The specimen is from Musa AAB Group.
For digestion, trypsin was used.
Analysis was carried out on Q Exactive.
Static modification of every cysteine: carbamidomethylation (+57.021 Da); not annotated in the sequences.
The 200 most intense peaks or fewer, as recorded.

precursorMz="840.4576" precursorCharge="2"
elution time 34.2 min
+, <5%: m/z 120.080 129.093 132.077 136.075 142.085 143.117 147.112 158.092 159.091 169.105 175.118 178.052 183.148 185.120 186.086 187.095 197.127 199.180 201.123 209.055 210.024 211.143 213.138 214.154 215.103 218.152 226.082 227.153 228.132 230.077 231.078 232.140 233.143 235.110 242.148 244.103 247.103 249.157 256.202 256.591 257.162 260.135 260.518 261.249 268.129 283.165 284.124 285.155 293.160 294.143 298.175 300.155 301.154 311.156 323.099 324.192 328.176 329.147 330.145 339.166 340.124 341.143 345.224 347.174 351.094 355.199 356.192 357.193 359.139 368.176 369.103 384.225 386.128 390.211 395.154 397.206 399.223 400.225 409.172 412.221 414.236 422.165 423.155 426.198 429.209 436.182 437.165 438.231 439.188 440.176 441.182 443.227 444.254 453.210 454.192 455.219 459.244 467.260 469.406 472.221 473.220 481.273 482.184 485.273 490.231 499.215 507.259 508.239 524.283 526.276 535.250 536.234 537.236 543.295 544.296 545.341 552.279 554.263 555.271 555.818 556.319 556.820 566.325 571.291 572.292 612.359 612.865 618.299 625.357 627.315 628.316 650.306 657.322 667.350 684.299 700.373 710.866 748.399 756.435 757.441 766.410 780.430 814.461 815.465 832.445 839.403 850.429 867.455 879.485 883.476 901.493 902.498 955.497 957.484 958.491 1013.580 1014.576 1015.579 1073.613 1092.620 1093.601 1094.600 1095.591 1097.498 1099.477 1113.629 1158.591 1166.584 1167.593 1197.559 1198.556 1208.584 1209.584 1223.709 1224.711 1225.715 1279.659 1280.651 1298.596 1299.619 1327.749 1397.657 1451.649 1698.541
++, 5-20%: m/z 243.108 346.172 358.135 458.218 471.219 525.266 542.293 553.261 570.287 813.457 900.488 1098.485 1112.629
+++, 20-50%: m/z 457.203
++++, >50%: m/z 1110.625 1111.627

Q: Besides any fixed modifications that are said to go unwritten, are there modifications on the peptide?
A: None to report.

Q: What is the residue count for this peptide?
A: The peptide has 16 residues.

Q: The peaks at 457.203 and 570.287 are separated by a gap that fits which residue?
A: Measured gap 113.084 versus residue mass 113.084: a match to leucine or isoleucine (L/I).

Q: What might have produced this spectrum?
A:
  VDNQIPLSGPNSIIGR - 99%

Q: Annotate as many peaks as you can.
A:
y1-17: 158.09
y1: 175.12
internal IP-28: 183.15
internal LS: 201.12
internal IP: 211.14
internal QI-28: 214.15
b2: 215.10
internal DN: 230.08
internal DN isotope: 231.08
y2: 232.14
y2 isotope: 233.14
internal QI: 242.15
internal NQ: 243.11
internal PLS: 298.18
b3: 329.15
y3: 345.22
internal PLSG: 355.20
internal NQI: 356.19
internal NQI isotope: 357.19
internal DNQ: 358.14
internal DNQ isotope: 359.14
internal PNSI: 412.22
a4: 429.21
b4-18: 439.19
b4-17: 440.18
b4-17 isotope: 441.18
b4: 457.20
internal DNQI: 471.22
internal DNQI isotope: 472.22
internal DNQI 2nd isotope: 473.22
a5: 542.29
a5 isotope: 543.30
a5 2nd isotope: 544.30
y5: 545.34
b5-18: 552.28
b5-17: 553.26
b5-17 isotope: 554.26
b5-17 2nd isotope: 555.27
y11^2+: 555.82
y11^2+ isotope: 556.32
y11^2+ 2nd isotope: 556.82
b5: 570.29
b5 isotope: 571.29
b5 2nd isotope: 572.29
y12^2+: 612.36
y12^2+ isotope: 612.87
y7: 756.44
y7 isotope: 757.44
b7: 780.43
y8: 813.46
y8 isotope: 814.46
y8 2nd isotope: 815.47
b8-17: 850.43
b8: 867.46
y9: 900.49
y9 isotope: 901.49
y9 2nd isotope: 902.50
y10: 1013.58
y10 isotope: 1014.58
y10 2nd isotope: 1015.58
y11-18: 1092.62
y11-17: 1093.60
y11-17 isotope: 1094.60
y11: 1110.63
y11 isotope: 1111.63
y11 2nd isotope: 1112.63
y11 3rd isotope: 1113.63
y12: 1223.71
y12 isotope: 1224.71
y12 2nd isotope: 1225.72

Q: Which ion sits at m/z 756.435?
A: The signal at m/z 756.435 is annotated y7: the last 7 residues (PNSIIGR), charge 1+.

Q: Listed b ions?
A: b2, b3, b4, b5, b7 and b8.

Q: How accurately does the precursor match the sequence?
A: From the calculated m/z, 840.4574, an error of +0.2 ppm follows.

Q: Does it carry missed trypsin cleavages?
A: Zero missed sites.